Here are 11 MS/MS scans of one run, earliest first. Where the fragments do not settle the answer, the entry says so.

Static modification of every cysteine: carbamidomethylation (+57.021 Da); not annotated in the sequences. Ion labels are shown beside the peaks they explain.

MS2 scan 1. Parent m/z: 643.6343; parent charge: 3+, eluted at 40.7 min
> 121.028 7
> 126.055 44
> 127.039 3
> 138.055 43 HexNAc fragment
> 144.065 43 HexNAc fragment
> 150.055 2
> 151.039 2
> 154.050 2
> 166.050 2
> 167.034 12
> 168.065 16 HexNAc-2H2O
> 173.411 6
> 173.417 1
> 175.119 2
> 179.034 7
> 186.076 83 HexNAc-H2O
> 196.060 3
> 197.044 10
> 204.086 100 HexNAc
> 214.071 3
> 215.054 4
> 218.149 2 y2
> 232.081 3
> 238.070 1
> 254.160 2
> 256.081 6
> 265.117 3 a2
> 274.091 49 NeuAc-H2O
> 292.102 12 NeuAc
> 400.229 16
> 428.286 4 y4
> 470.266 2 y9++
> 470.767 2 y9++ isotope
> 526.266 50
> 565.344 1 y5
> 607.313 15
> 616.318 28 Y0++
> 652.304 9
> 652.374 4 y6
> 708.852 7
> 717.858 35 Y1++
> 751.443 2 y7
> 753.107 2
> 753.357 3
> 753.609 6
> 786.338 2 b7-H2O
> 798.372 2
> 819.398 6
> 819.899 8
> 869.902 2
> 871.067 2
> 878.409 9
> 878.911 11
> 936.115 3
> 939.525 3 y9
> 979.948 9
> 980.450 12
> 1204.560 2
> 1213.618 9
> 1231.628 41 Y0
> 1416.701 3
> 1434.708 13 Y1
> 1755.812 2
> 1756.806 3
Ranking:
#1 EYSTVSHPIAK plus O-linked sugar of composition HexNAc2NeuAc1 (+697.254 Da), site not determined - fairly high

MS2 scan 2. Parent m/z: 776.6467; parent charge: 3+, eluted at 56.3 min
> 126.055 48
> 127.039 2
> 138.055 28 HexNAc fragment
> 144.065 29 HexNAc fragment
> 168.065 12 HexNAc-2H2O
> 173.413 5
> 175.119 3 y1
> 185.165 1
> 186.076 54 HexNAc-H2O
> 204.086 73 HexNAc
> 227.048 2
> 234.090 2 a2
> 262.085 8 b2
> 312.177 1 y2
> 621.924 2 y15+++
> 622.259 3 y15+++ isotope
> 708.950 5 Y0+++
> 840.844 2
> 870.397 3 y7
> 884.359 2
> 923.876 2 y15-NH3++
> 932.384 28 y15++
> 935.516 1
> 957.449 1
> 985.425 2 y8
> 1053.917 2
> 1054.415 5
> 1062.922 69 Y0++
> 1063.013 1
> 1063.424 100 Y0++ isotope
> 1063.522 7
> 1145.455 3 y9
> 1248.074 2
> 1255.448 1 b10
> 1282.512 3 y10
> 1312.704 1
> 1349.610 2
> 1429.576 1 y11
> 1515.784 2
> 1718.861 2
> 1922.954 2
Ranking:
#1 TCPSSYFHCDNGNCIHR and O-linked sugar of composition HexNAc1 (+203.079 Da), position not fixed by the fragments - fairly high

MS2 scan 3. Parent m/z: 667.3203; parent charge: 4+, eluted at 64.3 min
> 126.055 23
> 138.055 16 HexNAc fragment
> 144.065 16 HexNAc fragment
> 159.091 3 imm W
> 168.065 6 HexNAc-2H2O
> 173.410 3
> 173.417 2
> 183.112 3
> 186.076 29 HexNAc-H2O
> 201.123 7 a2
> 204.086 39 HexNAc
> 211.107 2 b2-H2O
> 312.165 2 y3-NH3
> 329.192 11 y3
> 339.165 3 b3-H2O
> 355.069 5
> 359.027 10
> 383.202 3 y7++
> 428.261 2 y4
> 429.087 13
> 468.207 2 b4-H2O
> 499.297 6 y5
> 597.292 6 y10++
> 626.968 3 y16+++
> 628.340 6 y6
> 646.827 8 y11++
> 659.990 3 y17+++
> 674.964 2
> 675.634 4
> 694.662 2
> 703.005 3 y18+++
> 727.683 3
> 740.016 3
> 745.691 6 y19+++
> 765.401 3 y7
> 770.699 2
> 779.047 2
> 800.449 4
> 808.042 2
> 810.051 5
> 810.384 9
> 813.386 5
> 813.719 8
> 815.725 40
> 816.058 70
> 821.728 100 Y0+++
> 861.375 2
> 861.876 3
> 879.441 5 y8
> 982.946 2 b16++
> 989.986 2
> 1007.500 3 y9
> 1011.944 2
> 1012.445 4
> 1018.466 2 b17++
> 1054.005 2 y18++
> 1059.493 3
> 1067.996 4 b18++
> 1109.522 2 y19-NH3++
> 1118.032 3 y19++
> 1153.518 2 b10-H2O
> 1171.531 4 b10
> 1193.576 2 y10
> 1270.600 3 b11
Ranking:
#1 EVQEVS[Glycan:O-HexNAc1]RNNDVWQNHEAVPGR - fairly high
From protein: Golgi integral membrane protein 4 (GOLIM4, O00461); Species: Homo sapiens; Residues the ladder does not order: E1-V2, S6-D10, P19-R21

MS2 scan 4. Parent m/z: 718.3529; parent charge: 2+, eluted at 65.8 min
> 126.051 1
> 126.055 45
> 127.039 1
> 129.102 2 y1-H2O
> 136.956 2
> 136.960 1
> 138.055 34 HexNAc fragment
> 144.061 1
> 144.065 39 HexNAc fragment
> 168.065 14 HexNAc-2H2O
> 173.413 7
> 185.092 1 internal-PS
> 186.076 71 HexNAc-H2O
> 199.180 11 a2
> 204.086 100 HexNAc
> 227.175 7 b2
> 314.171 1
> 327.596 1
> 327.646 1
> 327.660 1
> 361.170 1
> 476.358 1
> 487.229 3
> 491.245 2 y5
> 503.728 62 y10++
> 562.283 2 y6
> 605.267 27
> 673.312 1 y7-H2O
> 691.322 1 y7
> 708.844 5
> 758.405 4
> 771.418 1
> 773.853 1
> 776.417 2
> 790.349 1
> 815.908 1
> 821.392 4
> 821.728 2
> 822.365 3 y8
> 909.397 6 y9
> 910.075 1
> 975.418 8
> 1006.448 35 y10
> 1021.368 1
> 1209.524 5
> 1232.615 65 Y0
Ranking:
#1 LLPSMEATGGEK with O-linked sugar of composition HexNAc1 (+203.079 Da) (unlocalised) - fairly high

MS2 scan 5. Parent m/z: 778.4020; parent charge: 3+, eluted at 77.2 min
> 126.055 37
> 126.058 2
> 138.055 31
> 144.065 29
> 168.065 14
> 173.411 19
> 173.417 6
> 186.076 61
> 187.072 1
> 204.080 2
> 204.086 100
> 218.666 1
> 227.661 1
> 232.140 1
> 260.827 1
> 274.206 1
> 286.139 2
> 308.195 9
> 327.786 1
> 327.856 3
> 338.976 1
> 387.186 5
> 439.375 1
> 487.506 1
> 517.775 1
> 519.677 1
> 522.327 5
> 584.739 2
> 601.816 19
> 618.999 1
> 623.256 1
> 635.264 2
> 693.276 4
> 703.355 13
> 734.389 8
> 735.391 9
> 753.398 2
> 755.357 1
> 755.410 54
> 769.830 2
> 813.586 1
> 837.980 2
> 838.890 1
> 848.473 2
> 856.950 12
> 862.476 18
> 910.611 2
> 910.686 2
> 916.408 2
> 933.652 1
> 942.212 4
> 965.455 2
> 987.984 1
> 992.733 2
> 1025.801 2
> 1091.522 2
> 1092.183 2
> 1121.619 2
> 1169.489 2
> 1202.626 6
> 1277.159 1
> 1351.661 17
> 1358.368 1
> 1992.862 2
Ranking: no reliable match

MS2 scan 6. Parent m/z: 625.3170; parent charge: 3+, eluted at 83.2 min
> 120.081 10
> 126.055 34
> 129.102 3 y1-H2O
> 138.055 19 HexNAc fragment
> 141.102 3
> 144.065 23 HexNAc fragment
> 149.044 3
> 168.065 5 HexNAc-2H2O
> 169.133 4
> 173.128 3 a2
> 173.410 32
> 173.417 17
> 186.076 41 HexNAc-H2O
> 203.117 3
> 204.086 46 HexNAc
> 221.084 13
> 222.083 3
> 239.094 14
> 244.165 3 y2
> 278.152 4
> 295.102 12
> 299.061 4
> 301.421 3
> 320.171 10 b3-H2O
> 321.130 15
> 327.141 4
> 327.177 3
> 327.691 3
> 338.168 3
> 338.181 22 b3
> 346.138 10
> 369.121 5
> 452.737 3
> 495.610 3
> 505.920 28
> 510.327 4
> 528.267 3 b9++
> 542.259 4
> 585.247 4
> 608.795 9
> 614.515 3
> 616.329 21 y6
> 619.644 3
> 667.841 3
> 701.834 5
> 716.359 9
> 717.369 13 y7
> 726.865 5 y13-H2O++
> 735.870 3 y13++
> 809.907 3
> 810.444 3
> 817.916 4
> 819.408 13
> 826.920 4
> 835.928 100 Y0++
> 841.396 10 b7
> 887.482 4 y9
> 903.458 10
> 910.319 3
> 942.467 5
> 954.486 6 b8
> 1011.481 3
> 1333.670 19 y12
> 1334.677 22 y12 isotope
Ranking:
#1 SLHPWYGITPTSSPK with O-linked sugar of composition HexNAc1 (+203.079 Da); the site is not settled - fairly high

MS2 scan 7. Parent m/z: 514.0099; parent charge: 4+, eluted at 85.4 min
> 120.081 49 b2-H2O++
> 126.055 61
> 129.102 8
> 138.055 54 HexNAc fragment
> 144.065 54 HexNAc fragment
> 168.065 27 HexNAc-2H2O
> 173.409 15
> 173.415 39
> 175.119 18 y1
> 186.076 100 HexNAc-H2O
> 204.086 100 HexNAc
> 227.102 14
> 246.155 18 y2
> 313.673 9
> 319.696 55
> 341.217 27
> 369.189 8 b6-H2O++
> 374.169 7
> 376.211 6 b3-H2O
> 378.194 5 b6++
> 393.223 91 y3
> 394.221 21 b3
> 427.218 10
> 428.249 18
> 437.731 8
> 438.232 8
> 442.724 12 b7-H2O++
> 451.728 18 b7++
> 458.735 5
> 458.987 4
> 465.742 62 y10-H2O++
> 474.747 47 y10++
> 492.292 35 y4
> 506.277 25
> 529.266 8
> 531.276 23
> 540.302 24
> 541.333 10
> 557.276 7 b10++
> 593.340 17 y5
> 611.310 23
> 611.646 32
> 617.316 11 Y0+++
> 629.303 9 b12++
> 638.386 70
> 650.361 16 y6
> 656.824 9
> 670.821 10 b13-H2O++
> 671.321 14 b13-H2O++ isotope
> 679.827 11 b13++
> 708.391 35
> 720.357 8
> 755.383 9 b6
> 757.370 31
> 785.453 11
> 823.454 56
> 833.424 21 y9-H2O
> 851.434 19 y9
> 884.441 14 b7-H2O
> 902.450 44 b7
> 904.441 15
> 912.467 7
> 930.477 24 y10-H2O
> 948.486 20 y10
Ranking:
#1 KQHPYTFPGGSGTVFAR plus O-linked sugar of composition HexNAc1 (+203.079 Da), site not determined - fairly high

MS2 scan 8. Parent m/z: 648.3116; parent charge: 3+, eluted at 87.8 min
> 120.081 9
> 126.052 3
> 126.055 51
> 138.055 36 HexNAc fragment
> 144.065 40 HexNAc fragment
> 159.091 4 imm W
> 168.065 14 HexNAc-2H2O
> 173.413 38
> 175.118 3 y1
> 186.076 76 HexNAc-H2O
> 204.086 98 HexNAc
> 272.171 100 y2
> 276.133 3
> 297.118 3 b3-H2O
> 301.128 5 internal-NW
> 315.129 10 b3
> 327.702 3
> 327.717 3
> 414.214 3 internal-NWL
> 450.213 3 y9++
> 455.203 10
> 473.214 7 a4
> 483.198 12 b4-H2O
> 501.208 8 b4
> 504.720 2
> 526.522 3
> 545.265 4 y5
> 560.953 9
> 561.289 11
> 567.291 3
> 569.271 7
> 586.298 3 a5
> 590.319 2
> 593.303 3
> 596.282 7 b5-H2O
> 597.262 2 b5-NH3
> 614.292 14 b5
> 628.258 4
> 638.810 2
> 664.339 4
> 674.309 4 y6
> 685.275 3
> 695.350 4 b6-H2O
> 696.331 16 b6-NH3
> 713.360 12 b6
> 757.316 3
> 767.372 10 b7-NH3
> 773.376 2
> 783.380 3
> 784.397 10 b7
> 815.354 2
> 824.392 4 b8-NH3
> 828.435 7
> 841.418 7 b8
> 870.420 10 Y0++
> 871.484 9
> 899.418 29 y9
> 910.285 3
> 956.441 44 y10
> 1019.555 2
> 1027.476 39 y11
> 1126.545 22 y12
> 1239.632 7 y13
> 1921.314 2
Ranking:
#1 EANWLVAGPGAET[Glycan:O-HexNAc1]GDPR - fairly high
From protein: Solute carrier family 38 member 10 (SLC38A10, Q9HBR0); Species: Homo sapiens; Residues the ladder does not order: E1-N3, P9-A11, T13-D15

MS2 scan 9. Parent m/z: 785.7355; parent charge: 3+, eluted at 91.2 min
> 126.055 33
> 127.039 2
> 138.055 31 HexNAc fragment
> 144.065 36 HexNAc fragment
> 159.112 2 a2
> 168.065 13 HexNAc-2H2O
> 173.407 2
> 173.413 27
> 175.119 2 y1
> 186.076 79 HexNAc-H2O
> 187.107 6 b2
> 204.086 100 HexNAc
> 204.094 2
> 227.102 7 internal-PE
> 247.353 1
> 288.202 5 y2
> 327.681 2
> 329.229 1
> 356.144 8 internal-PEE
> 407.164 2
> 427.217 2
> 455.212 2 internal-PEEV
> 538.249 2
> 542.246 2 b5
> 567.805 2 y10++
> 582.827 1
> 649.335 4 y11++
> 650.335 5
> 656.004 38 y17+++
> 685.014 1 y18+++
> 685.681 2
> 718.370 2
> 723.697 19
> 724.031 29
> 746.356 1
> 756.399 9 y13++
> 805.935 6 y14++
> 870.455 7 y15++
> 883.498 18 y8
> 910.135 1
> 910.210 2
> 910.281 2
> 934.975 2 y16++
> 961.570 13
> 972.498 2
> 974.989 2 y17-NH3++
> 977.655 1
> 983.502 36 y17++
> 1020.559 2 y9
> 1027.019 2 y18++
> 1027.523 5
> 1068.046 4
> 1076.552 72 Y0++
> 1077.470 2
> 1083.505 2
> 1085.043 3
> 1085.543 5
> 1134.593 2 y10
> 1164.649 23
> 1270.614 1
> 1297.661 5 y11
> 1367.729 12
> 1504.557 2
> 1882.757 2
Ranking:
#1 VSPEEVTIYNHPGIQAELR plus O-linked sugar of composition HexNAc1 (+203.079 Da), site not determined - fairly high

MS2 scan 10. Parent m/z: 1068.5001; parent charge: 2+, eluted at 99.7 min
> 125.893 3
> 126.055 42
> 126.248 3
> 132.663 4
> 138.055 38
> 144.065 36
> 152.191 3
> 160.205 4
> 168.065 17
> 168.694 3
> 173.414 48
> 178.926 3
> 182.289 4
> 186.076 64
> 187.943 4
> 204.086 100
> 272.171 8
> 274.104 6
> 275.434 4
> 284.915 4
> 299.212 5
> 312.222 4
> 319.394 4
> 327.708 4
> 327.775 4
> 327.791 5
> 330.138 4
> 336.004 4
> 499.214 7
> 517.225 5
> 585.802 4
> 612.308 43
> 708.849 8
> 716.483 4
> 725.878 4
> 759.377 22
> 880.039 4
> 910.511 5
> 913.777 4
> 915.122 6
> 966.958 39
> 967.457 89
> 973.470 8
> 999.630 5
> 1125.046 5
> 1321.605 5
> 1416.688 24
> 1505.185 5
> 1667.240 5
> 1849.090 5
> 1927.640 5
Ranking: unknown

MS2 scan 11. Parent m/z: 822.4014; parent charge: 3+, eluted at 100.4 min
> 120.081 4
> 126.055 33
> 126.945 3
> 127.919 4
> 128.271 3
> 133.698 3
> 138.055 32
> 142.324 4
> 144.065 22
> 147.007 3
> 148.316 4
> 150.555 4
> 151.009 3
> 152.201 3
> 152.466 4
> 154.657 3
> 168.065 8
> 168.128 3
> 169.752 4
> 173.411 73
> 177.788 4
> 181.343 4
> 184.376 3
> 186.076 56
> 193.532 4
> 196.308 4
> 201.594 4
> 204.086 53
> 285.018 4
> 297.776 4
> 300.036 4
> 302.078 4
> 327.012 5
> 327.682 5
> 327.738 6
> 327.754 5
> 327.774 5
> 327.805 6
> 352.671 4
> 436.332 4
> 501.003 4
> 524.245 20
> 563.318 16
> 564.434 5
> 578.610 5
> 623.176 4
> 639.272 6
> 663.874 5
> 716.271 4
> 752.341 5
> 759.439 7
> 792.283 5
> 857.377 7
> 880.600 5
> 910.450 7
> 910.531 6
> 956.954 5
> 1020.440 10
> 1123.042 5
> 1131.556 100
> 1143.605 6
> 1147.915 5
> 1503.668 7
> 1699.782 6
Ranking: unidentified

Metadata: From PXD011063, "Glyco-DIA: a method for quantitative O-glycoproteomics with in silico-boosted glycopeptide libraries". Taxon: Homo sapiens. Method development for quantitative O-glycoproteomics using data-independent acquisition with a spectral library of core1 O-glycopeptides built from cell lines and human serum. Recorded for this sample: material: cells; extract: tryptic digest, VVA lectin enrichment (Tn glycopeptides). Proteins were digested with trypsin. Spectra were acquired by HCD fragmentation; the instrument was Orbitrap Fusion.